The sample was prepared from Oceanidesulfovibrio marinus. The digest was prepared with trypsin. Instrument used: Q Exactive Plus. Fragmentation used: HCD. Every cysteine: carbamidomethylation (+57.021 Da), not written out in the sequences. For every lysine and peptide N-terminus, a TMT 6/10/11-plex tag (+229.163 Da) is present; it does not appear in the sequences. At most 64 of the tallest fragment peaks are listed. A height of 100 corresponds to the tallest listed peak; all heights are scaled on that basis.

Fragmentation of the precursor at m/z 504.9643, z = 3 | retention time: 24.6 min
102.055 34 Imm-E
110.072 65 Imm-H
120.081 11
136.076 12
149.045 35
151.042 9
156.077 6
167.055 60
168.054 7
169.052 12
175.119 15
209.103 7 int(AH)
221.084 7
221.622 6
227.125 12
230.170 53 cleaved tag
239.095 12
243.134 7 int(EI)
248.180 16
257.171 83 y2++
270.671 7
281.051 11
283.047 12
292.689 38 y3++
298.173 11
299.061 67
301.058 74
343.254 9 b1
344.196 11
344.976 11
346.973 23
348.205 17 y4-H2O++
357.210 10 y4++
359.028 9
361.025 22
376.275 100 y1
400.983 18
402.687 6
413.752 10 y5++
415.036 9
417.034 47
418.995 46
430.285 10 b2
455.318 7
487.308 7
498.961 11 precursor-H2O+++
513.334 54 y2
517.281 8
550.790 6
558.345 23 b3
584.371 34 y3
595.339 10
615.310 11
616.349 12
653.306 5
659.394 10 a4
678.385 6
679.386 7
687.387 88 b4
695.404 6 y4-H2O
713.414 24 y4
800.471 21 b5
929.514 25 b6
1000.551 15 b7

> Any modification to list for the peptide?
No modification to report.

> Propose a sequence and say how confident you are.
LSQEIEAHK (secure, 99%)

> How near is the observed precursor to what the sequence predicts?
With a calculated m/z of 504.9644, the error comes to -0.2 ppm.